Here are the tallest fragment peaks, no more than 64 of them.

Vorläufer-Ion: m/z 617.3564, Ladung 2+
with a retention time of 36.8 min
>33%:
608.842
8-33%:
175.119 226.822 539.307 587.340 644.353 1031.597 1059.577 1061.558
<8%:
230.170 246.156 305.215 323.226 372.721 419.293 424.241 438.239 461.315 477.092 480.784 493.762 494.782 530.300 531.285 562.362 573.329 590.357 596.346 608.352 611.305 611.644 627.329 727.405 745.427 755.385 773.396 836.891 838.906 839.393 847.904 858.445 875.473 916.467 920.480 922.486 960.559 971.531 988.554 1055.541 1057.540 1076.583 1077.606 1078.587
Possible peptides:
* [TMTpro]-REPGMLAR | 0.98
PTMs: a TMTpro tag on the N-terminus; Chemical formula: C46[13C]7H93N15[15N]2O14S; Precursor error: -0.1 ppm; Intensity explained: 56%; Precursor neutral mass: 1232.698 Da; Order not shown by the fragments: P3-G4
Peak annotations:
- 175.12: y1
- 246.16: y2
- 305.22: intact tag
- 372.72: b4++
- 438.24: b5++
- 461.32: b1
- 494.78: b6++
- 530.30: b7++
- 562.36: a2
- 573.33: b2-NH3
- 590.36: b2
- 608.35: p-H2O++
- 608.84: p-NH3++
- 627.33: y6-NH3
- 644.35: y6
- 727.41: b4-NH3
- 755.39: y7-H2O
- 773.40: y7
- 858.45: b5-NH3
- 875.47: b5
- 960.56: a6
- 971.53: b6-NH3
- 988.55: b6

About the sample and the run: Protein cleavage by trypsin. Instrument used: Orbitrap Fusion Lumos.